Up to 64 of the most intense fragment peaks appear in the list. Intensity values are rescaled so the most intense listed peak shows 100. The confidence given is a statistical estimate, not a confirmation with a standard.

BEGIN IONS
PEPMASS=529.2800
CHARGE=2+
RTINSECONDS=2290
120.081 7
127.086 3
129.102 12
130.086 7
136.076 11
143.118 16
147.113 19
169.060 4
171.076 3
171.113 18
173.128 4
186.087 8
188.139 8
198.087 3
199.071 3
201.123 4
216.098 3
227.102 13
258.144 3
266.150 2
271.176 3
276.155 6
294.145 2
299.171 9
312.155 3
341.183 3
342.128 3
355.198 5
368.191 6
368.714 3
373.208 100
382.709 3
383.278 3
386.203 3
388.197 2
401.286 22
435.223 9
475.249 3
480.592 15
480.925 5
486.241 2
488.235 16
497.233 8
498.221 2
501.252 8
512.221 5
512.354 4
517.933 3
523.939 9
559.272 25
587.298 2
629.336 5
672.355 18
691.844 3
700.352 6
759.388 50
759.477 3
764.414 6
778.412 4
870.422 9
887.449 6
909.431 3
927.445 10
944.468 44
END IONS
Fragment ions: 129.10 (y1-H2O+), 130.09 (y1-NH3+), 143.12 (a2+), 147.11 (y1+), 171.11 (b2+), 173.13 (internal SL-CO), 186.09 (internal GQ), 198.09 (internal QS-H2O), 201.12 (internal SL), 216.10 (internal QS), 227.10 (internal PE), 258.14 (y2-H2O+), 271.18 (a3+), 276.16 (y2+), 299.17 (b3+), 342.13 (internal DPE), 355.20 (y3-H2O+), 368.19 (b4-H2O+), 373.21 (y3+), 386.20 (b4+), 435.22 (y8-H2O++), 488.24 (y4+), 559.27 (y5+), 672.36 (y6+), 759.39 (y7+), 870.42 (y8-NH3+), 887.45 (y8+), 927.45 (y9-NH3+), 944.47 (y9+)
First choice: LGQSLADPEK
Estimated probability: 0.99
Other possibilities: none
PTMs: none
Calculated monoisotopic mass: 1056.5451 Da
Backbone bonds with an ion: 9 of 9
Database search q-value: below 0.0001
From protein: Coatomer subunit beta' (LOC113504086, A0A7E5WNS7)
Taxon: Trichoplusia ni
Stretches of unproven order: none

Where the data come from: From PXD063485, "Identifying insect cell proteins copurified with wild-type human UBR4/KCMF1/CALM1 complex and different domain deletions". Sample organism: Trichoplusia ni. Experimental condition: strain: High Five cells; material: purified recombinant human UBR4/KCMF1/CALM1 complex with copurified insect proteins; extract: HisTrap affinity and size-exclusion purification. Enzymatic digestion was performed using trypsin. Instrument: Orbitrap Exploris 480 (fragmentation by HCD).